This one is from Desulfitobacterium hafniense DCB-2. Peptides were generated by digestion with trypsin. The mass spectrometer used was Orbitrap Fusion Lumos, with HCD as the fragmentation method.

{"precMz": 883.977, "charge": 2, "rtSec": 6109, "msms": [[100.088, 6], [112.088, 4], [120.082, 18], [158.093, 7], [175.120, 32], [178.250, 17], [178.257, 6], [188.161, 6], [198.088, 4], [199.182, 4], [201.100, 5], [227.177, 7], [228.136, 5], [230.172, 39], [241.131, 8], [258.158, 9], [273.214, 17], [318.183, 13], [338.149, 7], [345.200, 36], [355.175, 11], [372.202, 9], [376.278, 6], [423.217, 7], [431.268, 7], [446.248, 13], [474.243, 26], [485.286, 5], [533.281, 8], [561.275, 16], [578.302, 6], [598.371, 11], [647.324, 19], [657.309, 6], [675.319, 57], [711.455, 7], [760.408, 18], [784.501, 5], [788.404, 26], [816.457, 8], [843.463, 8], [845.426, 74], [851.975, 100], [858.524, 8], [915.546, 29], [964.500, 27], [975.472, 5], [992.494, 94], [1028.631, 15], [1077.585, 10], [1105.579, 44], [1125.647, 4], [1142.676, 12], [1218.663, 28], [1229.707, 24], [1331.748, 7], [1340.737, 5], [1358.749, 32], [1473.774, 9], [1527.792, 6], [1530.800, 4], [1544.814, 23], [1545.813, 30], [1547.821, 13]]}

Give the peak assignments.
{"112.088": "imm. R-NH3", "120.082": "imm. F", "158.093": "y1-NH3", "175.120": "y1", "199.182": "internal-IL-CO", "227.177": "internal-IL", "228.136": "internal-NI", "230.172": "intact tag", "258.158": "y2-CH4SO", "318.183": "internal-IGF", "345.200": "b1", "372.202": "y3-CH4SO", "431.268": "internal-IGFI", "446.248": "a2", "474.243": "b2", "485.286": "y4-CH4SO", "533.281": "a3", "561.275": "b3", "598.371": "y5-CH4SO", "647.324": "a4", "657.309": "b4-H2O", "675.319": "b4", "711.455": "y6-CH4SO", "760.408": "a5", "788.404": "b5", "845.426": "b6", "851.975": "prec-CH4SO++", "858.524": "y7-CH4SO", "915.546": "y8-CH4SO", "964.500": "a7", "975.472": "b7-NH3", "992.494": "b7", "1028.631": "y9-CH4SO", "1077.585": "a8", "1105.579": "b8", "1142.676": "y10-CH4SO", "1218.663": "b9", "1229.707": "y11-CH4SO", "1331.748": "b10", "1358.749": "y12-CH4SO"}

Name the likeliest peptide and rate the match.
(+229.16)-DESNIGFILINM(+15.99)R
Estimated probability: 0.99